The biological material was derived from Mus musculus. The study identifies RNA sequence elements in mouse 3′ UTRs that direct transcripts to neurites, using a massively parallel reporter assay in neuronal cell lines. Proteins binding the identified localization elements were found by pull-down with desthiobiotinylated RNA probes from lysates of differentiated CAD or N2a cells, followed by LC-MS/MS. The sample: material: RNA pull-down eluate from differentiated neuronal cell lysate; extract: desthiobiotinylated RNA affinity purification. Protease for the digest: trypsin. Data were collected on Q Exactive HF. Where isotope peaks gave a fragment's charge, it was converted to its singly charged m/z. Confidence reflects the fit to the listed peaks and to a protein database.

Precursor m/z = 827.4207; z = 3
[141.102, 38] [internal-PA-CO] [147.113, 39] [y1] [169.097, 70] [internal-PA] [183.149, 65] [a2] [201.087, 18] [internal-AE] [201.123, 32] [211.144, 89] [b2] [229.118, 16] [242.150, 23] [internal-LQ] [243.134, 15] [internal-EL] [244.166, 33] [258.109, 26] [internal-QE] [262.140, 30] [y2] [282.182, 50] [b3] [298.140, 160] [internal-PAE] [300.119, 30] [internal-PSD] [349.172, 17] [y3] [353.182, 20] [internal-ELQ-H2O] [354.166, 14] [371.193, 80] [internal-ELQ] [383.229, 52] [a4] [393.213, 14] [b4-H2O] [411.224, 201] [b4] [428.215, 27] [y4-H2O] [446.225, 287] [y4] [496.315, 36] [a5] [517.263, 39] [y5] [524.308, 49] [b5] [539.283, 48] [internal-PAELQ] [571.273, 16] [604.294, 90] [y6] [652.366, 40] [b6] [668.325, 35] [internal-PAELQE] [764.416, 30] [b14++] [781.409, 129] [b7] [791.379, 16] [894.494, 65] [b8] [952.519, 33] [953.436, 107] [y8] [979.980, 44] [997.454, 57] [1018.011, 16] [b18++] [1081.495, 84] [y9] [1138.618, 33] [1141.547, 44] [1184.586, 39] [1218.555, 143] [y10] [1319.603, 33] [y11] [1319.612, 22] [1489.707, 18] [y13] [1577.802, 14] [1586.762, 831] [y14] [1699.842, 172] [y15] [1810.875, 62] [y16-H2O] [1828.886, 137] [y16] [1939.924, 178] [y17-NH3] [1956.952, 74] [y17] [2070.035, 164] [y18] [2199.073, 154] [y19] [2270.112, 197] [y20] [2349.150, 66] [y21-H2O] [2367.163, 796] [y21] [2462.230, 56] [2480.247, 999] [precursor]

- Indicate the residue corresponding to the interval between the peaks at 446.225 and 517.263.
  The interval measures 71.038 and matches alanine (A), residue mass 71.037.

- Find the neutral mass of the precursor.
  Mass (neutral) 2479.240 Da, computed as (m/z − 1.00728) × 3.

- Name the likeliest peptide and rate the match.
  LPAELQELPGLTHQYWSAPSDK
Confidence in the match: 99%

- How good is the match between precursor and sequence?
  Expected m/z 827.4201; deviation +0.8 ppm.